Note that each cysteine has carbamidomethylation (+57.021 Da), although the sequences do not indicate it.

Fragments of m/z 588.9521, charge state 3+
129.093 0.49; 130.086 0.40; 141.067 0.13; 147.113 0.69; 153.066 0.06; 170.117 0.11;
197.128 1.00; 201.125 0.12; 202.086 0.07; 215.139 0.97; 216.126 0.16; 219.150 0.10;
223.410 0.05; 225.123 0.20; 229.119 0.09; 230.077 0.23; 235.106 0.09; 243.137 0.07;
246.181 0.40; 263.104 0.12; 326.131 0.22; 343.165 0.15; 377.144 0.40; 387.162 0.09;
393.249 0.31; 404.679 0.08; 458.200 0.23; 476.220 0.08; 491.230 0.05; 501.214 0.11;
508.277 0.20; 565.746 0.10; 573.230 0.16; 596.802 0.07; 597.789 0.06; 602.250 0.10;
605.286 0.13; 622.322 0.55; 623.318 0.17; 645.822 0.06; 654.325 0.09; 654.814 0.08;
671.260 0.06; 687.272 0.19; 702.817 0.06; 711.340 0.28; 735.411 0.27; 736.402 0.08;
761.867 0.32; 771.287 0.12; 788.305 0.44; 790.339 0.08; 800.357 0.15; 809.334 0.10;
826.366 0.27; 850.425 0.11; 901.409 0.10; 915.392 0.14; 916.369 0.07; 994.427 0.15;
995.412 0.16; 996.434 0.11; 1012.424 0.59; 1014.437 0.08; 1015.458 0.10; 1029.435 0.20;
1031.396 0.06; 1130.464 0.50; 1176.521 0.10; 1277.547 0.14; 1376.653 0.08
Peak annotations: 147.113: y1 +K, 246.181: y2 +V, 393.249: y3 +F, 197.128: y3++, 508.277: y4 +D, 622.322: y5 +N, 735.411: y6 +I, 850.425: y7 +D, 596.802: y10++ +RDA, 654.325: y11++ +D, 711.340: y12++ +N, 761.867: y13++ +T, 243.137: b2 +EL, 130.086: y1-NH3, 605.286: y5-NH3, 702.817: y12-NH3++, 225.123: b2-H2O, 826.366: b7-H2O, 1012.424: b9-H2O, 215.139: a2, 201.125: internal-DI-CO, 229.119: internal-DI, 230.077: internal-ND, 235.106: internal-DF-CO, 263.104: internal-DF, 377.144: internal-NDF, 387.162: internal-DRD, 458.200: internal-DRDA
Rank 1: ELTNDRDADINDFVK
Assignment confidence: 99%
Modified residues: none
Molecular formula: C74H117N21O29
Error: +1.1 ppm
Stretches of unproven order: E1-L2, R6-A8

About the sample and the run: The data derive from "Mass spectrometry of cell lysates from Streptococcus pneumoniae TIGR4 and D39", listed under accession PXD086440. The study covers Streptococcus pneumoniae TIGR4 and Streptococcus pneumoniae D39. Proteolysis was carried out with trypsin. Run on Q Exactive HF.